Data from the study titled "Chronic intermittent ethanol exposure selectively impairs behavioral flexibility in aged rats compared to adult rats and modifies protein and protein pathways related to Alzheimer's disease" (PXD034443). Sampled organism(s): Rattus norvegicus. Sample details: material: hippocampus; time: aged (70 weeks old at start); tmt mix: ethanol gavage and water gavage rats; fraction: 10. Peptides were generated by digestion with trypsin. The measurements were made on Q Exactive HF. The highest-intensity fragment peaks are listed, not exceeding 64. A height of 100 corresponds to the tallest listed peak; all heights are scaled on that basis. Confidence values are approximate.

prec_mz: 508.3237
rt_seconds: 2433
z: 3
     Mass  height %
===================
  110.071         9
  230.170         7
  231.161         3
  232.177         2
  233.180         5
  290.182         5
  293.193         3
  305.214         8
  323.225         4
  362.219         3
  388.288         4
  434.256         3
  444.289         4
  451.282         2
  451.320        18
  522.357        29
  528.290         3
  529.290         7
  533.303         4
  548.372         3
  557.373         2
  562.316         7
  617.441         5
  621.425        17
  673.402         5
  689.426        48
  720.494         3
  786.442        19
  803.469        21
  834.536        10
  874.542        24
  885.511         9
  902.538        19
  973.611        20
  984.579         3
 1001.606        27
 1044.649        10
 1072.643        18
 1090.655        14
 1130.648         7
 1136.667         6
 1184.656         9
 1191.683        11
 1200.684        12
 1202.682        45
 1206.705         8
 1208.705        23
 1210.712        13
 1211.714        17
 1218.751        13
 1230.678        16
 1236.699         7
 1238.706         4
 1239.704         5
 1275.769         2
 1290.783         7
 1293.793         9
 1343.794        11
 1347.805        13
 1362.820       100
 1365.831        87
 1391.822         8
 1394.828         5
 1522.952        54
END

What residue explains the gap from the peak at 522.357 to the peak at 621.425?
gap=99.068; residue=valine (V); residue mass=99.068

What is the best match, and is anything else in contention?
- (tmtpro)-RLDNVVAK(tmtpro): 99%

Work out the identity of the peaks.
231.161: b1++
305.214: cleaved tag
451.320: y1
522.357: y2
557.373: b2-NH3
621.425: y3
689.426: b3
720.494: y4
786.442: b4-NH3
803.469: b4
834.536: y5
874.542: a5
885.511: b5-NH3
902.538: b5
973.611: a6
984.579: b6-NH3
1001.606: b6
1044.649: a7
1072.643: b7
1522.952: parent